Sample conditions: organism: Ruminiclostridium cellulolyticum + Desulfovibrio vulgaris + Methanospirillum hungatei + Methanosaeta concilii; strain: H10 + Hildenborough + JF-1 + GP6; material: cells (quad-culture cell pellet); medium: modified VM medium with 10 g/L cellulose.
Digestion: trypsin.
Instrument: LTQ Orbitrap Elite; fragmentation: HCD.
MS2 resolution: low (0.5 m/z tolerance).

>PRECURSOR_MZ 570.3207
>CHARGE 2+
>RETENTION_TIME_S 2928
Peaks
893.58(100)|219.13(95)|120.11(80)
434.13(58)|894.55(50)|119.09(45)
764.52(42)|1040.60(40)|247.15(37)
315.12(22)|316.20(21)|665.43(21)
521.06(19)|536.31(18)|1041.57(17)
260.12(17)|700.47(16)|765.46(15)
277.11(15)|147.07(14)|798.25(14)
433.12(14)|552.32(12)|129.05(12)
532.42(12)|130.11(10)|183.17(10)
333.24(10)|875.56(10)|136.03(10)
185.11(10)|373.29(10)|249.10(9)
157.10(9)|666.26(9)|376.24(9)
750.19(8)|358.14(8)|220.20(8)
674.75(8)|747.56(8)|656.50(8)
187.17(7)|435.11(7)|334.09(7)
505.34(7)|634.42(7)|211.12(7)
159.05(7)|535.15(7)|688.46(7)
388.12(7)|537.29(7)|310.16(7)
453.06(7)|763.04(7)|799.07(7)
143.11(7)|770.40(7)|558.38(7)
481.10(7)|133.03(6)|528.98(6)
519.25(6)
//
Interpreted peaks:
m/z 147.07: y1 +K
m/z 260.12: y2 +L
m/z 373.29: y3 +L
m/z 536.31: y4 +Y
m/z 665.43: y5 +E
m/z 333.24: y5²⁺
m/z 764.52: y6 +V
m/z 893.58: y7 +E
m/z 1040.60: y8 +F
m/z 521.06: y8²⁺
m/z 247.15: b2 +VF
m/z 376.24: b3 +E
m/z 129.05: y1-H2O
m/z 519.25: y4-NH3
m/z 747.56: y6-NH3
m/z 875.56: y7-H2O
m/z 358.14: b3-H2O
m/z 219.13: a2
m/z 120.11: imm. F
m/z 136.03: imm. Y
m/z 537.29: y4 M+1
m/z 666.26: y5 M+1
m/z 765.46: y6 M+1
m/z 894.55: y7 M+1
m/z 1041.57: y8 M+1
Top candidate: VFEVEYLLK
How sure: very high, 99%
Other candidates: -
Elemental formula: C56H86N10O15
Theoretical neutral mass: 1138.6274 Da
Mass error: -0.5 ppm
Share of listed intensity explained: 60%
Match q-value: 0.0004
Protein match: AMP-dependent synthetase and ligase (Ccel_1862, B8I367)
Protein positions: 95-103
Organism: Ruminiclostridium cellulolyticum
Order taken from the database: none